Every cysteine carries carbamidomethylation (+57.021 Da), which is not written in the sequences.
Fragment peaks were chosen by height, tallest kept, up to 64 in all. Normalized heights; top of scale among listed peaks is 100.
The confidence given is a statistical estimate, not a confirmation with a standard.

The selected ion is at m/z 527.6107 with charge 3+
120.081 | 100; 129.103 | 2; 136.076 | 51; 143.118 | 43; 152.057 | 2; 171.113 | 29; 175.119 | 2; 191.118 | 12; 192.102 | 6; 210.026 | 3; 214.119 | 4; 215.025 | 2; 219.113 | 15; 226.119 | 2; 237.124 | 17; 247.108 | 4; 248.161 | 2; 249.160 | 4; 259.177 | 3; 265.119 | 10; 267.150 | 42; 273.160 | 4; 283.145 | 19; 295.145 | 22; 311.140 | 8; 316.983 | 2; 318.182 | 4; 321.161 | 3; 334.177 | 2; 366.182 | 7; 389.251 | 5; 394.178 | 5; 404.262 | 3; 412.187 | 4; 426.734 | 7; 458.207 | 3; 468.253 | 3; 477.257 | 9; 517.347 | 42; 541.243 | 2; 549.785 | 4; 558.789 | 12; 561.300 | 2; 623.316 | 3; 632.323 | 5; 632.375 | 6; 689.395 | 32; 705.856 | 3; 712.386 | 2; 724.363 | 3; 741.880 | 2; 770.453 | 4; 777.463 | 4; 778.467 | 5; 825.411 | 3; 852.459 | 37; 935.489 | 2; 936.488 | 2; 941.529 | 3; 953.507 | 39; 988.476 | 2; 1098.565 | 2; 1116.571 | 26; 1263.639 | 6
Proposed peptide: VAFFYTYGDLRTK (confidence 0.99)
Modifications: none
Elemental formula: C76H109N17O20
Calculated monoisotopic mass: 1579.8035 Da
Mass error: +4.3 ppm
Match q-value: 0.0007
Taxon: Candidatus Nitrospira
Neutral mass: 1579.810 Da
Order not shown by the fragments: V1-A2, T12-K13
Fragment matches:
120.081 imm F
136.076 imm Y
143.118 a2
267.150 FF-CO internal
517.347 y4
953.507 y8
852.459 y7
689.395 y6
171.113 b2
1116.571 y9
295.145 FF internal
283.145 FY-CO internal
237.124 YT-CO internal
219.113 AF internal
558.789 y9++
191.118 AF-CO internal
265.119 YT internal
477.257 y8++
311.140 FY internal
366.182 AFF internal
426.734 y7++
1263.639 y10
632.375 y5
632.323 y10++
394.178 FYT-H2O internal
412.187 FYT internal
549.785 y9-H2O++
318.182 b3
247.108 YT-H2O internal
705.856 y11++
404.262 y3
468.253 y8-H2O++
458.207 FFY internal
623.316 y10-H2O++
259.177 y4++
248.161 y2
1098.565 y9-H2O
936.488 y8-NH3
129.103 y1-H2O
935.489 y8-H2O

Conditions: Sample origin: Candidatus Nitrospira inopinata. Cells lysed in urea/thiourea, reduced with DTT, alkylated with iodoacetamide, trypsin digested, desalted on C18 ZipTips; nanoLC-MS on Q Exactive HF, Orbitrap MS 350-1550 m/z at 120,000 resolution. For digestion, trypsin was used. The instrument was Q Exactive HF, and the fragmentation method was HCD.